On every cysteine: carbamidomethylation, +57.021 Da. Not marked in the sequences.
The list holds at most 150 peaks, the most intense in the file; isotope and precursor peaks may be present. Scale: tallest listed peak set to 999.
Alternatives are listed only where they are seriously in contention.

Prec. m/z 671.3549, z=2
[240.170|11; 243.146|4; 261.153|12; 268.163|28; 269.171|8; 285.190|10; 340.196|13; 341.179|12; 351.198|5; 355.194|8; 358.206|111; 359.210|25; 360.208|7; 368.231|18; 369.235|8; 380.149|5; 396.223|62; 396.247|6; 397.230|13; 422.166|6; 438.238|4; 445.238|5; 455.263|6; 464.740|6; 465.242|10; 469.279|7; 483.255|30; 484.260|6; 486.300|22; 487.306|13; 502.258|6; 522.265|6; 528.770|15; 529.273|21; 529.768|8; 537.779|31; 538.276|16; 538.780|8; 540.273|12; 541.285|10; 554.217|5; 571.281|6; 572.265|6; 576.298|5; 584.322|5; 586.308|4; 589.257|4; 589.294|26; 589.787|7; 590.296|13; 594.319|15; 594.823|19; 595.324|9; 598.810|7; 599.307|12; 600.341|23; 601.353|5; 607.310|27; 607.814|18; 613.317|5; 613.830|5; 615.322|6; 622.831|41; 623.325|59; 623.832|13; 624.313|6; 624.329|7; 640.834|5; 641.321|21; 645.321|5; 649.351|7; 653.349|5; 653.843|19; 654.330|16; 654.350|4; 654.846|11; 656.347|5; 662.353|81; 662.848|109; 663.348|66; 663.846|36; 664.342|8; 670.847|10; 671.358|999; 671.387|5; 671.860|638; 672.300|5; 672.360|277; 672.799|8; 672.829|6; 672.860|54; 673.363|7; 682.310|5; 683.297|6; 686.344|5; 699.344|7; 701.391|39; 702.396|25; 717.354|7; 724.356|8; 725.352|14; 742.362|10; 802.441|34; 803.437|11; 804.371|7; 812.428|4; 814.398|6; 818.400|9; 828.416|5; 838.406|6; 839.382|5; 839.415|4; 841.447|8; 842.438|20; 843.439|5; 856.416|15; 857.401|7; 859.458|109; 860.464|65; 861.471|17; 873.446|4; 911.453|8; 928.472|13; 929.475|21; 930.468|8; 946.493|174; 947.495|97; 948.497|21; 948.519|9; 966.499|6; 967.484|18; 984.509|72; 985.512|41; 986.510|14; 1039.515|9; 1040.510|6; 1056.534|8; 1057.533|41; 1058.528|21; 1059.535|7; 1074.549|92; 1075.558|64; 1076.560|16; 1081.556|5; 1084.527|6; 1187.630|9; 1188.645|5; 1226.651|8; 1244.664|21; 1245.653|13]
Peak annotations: 261.153 y2+, 358.206 y3+, 486.300 y4+, 600.341 y5+, 701.391 y6+, 351.198 y6++, 802.441 y7+, 859.458 y8+, 946.493 y9+, 1074.549 y10+, 537.779 y10++, 1187.630 y11+, 594.319 y11++, 1244.664 y12+, 622.831 y12++, 268.163 b3+, 396.223 b4+, 483.255 b5+, 540.273 b6+, 641.321 b7+, 742.362 b8+, 856.416 b9+, 984.509 b10+, 1081.556 b11+, 541.285 b11++, 243.146 y2-H2O+, 340.196 y3-H2O+, 341.179 y3-NH3+, 469.279 y4-NH3+, 841.447 y8-H2O+, 842.438 y8-NH3+, 928.472 y9-H2O+, 929.475 y9-NH3+, 464.740 y9-H2O++, 1056.534 y10-H2O+, 1057.533 y10-NH3+, 528.770 y10-H2O++, 529.273 y10-NH3++, 1226.651 y12-H2O+, 613.830 y12-H2O++, 465.242 b5-H2O+, 522.265 b6-H2O+, 724.356 b8-H2O+, 725.352 b8-NH3+, 838.406 b9-H2O+, 839.382 b9-NH3+, 966.499 b10-H2O+, 967.484 b10-NH3+, 589.294 b12-H2O++, 589.787 b12-NH3++, 240.170 a3+, 828.416 a9+, 662.353 p-H2O++, 662.848 p-NH3++, 671.358 p++, 445.238 internal TTNK, 359.210 y3+ isotope, 397.230 b4+ isotope, 484.260 b5+ isotope, 487.306 y4+ isotope, 538.276 y10++ isotope, 538.780 y10++ 2nd isotope, 594.823 y11++ isotope, 595.324 y11++ 2nd isotope, 663.348 p-NH3++ isotope, 663.846 p-NH3++ 2nd isotope, 664.342 p-NH3++ 3rd isotope, 671.860 p++ isotope, 672.360 p++ 2nd isotope, 672.860 p++ 3rd isotope, 702.396 y6+ isotope, 803.437 y7+ isotope, 839.415 b9-H2O+ isotope, 843.439 y8-NH3+ isotope, 860.464 y8+ isotope, 861.471 y8+ 2nd isotope, 947.495 y9+ isotope, 948.497 y9+ 2nd isotope, 985.512 b10+ isotope, 986.510 b10+ 2nd isotope, 1058.528 y10-NH3+ isotope, 1059.535 y10-NH3+ 2nd isotope, 1075.558 y10+ isotope, 1076.560 y10+ 2nd isotope
Potential peptides:
1. PGIQSGTTNKPNK (very high)
PTMs: none
Formula: C56H96N18O20
Calculated monoisotopic mass: 1340.7048 Da
Error: -7.1 ppm
Explained intensity: 88%
Cleavages seen: 11 of 12
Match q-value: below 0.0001
From protein: Filamin-A (FLNA, P21333)
Position in protein: 1363-1375
Taxon: Homo sapiens
Precursor neutral mass: 1340.695 Da
Cleavage: one end was not made by the enzyme
Order not fixed by the main ion series: N12-K13

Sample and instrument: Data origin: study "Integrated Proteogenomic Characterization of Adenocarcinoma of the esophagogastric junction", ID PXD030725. organism=Homo sapiens. Proteomic and phosphoproteomic profiling of esophagogastric junction adenocarcinoma tumors and paired normal adjacent tissues from patients. The design supports tumor versus normal adjacent tissue comparisons and comparison of proteomic subtypes among tumors. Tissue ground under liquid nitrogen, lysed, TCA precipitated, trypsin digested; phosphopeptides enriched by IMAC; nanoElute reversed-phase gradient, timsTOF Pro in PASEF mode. Sample conditions: material: esophagogastric junction tissue. Digestion enzyme: trypsin.